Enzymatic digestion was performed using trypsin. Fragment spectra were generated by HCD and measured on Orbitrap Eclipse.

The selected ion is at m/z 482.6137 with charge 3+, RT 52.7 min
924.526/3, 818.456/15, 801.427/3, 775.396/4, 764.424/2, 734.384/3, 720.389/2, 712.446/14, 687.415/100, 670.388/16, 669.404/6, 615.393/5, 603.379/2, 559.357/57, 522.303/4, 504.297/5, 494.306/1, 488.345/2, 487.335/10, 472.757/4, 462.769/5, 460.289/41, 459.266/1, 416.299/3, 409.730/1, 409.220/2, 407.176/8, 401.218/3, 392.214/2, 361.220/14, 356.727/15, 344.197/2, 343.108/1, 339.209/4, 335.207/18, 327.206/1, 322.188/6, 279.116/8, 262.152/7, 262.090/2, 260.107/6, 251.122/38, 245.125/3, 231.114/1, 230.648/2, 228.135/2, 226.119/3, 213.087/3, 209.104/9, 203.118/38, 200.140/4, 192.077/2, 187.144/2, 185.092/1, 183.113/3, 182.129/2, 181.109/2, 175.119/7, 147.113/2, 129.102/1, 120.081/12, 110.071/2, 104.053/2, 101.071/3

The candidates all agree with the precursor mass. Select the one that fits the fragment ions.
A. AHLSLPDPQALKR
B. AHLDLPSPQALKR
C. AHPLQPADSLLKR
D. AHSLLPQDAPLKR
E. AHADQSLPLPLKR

AHLSLPDPQALKR (A). The b and y ion matches total 13 for A, 9 for B, 3 for C, 7 for D and 3 for E.

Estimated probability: 99%
Peak annotations: y6(2+) 356.727; y6 712.446; y4 487.335; b2 209.104; y1 175.119; b3 322.188; y5 615.393; b5-H2O 504.297; y8(2+) 462.769; b5 522.303; y3-NH3(2+) 200.140; b7 734.384; y3 416.299; immonium Q 101.071; y8 924.526; immonium H 110.071; b4 409.220; a2 181.109; a5 494.306